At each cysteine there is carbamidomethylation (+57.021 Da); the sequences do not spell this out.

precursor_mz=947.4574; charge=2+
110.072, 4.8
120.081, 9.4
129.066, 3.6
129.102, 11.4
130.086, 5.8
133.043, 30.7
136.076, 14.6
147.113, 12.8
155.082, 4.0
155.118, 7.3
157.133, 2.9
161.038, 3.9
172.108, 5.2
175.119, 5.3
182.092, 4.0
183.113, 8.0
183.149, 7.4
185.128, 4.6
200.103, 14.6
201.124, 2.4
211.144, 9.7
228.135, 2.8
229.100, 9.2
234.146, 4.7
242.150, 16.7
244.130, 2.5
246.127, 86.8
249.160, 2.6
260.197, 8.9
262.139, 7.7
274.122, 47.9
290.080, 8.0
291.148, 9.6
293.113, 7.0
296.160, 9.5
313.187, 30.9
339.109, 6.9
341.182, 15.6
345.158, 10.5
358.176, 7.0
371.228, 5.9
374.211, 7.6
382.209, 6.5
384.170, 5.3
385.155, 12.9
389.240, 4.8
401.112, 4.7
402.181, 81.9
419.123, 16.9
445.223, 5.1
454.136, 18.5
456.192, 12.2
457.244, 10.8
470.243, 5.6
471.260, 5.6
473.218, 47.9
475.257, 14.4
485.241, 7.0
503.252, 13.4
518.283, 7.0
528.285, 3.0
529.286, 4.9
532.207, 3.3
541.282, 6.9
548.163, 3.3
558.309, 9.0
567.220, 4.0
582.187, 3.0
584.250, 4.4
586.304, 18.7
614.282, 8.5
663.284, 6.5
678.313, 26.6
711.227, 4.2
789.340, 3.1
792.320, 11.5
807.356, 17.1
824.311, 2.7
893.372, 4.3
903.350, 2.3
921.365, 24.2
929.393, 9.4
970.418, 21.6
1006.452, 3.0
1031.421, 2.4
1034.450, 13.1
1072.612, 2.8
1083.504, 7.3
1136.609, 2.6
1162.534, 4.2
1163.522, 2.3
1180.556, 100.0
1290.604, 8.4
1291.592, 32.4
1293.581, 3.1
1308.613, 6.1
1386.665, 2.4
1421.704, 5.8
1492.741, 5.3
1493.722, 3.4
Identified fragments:
147.113  y1 +K
260.197  y2 +L
389.240  y3 +E
518.283  y4 +E
678.313  y5 +C
807.356  y6 +E
970.418  y7 +Y
1083.504  y8 +L
1180.556  y9 +P
1308.613  y10 +Q
1421.704  y11 +L
1492.741  y12 +A
274.122  b2 +CL
402.181  b3 +Q
473.218  b4 +A
586.304  b5 +L
129.102  y1-18
130.086  y1-17
371.228  y3-18
789.340  y6-18
1163.522  y9-17
1290.604  y10-18
1291.592  y10-17
384.170  b3-18
385.155  b3-17
456.192  b4-17
133.043  a1
246.127  a2
445.223  a4
558.309  a5
157.133  int AL-28
172.108  int QA-28
183.149  int PL-28
185.128  int AL
200.103  int QA
211.144  int PL
242.150  int LQ
290.080  int EC
293.113  int YE
313.187  int LQA
374.211  int PLY
401.112  int ECE-18
419.123  int ECE
503.252  int PLYE
532.207  int CEEL
548.163  int ECEE
582.187  int YECE
663.284  int PLYEC
792.320  int PLYECE
136.076  immonium Y
Likeliest peptide: CLQALQPLYECEELK [0.99]
Mods: only the fixed ones; Molecular formula: C82H132N20O27S2; Monoisotopic mass: 1892.9012 Da; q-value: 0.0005; Precursor neutral mass: 1892.900 Da; Residues whose order the peaks leave open: C1-L2

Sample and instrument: The study covers Spodoptera frugiperda and Trichoplusia ni. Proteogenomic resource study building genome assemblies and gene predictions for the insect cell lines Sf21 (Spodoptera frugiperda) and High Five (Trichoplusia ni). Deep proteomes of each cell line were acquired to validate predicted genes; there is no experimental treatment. Recorded for this sample: strain: Sf21; material: cells; extract: tryptic peptides, high pH reversed-phase prefractionated; method: MaxQuant Andromeda peak list, HCD FTMS. Cleavage enzyme: trypsin. Charge deconvolution was applied to those fragments whose charge was readable.